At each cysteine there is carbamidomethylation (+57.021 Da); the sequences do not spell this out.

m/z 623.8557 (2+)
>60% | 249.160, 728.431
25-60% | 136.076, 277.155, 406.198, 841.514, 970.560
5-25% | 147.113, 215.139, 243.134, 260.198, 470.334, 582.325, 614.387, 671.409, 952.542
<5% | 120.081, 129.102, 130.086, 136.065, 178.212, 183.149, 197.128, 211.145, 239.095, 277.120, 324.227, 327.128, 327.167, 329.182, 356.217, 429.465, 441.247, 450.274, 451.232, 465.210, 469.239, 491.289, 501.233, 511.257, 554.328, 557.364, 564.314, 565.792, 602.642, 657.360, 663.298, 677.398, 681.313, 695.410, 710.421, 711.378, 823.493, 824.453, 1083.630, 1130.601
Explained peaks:
mz,ion
147.113,y1+
260.198,y2+
470.334,y4+
557.364,y5+
614.387,y6+
671.409,y7+
728.431,y8+
841.514,y9+
970.560,y10+
277.155,b2+
406.198,b3+
129.102,y1-H2O+
130.086,y1-NH3+
710.421,y8-H2O+
952.542,y10-H2O+
249.160,a2+
183.149,internal-PI-CO
211.145,internal-PI
215.139,internal-LE-CO
243.134,internal-LE
324.227,internal-PIL
356.217,internal-LEI
136.076,immonium Y
Match: YLEIGGGSPILK (prob. 99%)
Chemical formula: C58H95N13O17 | Matched intensity: 88% | Bonds covered: 9 of 11 | Source protein: Ferrochelatase (LOC113508950, A0A7E5X5E8) | Location: 91-102 | Organism: Trichoplusia ni | Order taken from the database: Y1-L2, P9-I10

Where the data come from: Species in the dataset: Spodoptera frugiperda and Trichoplusia ni. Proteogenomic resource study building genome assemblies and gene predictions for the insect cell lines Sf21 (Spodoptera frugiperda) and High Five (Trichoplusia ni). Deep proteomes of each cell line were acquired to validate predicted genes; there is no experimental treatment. Digestion enzyme: trypsin. Note that fragments of known charge are reported as if singly charged.